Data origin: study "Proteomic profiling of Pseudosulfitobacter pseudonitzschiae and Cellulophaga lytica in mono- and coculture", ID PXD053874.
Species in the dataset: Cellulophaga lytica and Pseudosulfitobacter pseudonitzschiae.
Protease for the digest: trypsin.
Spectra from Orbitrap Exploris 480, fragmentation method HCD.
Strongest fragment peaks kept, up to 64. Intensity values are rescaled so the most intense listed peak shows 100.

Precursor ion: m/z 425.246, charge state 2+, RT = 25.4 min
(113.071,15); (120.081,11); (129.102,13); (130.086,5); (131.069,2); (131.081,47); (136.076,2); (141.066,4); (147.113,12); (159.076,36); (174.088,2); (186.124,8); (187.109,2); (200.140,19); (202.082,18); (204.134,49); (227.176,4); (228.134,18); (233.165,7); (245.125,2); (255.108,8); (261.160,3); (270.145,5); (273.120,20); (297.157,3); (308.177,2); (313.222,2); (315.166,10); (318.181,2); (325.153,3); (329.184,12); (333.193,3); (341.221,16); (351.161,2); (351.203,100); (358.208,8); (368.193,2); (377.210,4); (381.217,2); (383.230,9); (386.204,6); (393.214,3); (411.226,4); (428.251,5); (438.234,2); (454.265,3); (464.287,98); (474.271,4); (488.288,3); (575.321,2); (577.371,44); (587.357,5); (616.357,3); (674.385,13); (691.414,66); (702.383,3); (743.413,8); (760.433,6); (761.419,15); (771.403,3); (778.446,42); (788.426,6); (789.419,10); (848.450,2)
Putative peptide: ASNILFGK
Estimated probability: 0.99
Chemical formula: C39H64N10O11
Theoretical neutral mass: 848.4756 Da
Intensity explained: 86%
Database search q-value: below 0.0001
Protein: Tyrosine--tRNA ligase (tyrS, F0RE61)
Position in protein: 322-329
Neutral mass: 848.477 Da
Order taken from the database: none
Labelled peaks: [(120.081, "immonium F"), (129.102, "y1-H2O"), (130.086, "y1-NH3"), (131.081, "a2"), (141.066, "b2-H2O"), (147.113, "y1"), (159.076, "b2"), (174.088, "internal SN-CO"), (186.124, "y2-H2O"), (187.109, "y2-NH3"), (200.140, "internal NI-CO"), (202.082, "internal SN"), (204.134, "y2"), (227.176, "internal IL"), (228.134, "internal NI"), (233.165, "internal LF-CO"), (245.125, "a3"), (255.108, "b3-H2O"), (261.160, "internal LF"), (273.120, "b3"), (297.157, "internal SNI-H2O"), (315.166, "internal SNI"), (318.181, "internal LFG"), (333.193, "y3-H2O"), (341.221, "internal NIL"), (351.203, "y3"), (358.208, "a4"), (368.193, "b4-H2O"), (381.217, "y7-NH3++"), (386.204, "b4"), (428.251, "internal SNIL"), (464.287, "y4"), (488.288, "internal NILF"), (577.371, "y5"), (674.385, "y6-NH3"), (691.414, "y6"), (760.433, "y7-H2O"), (761.419, "y7-NH3"), (778.446, "y7")]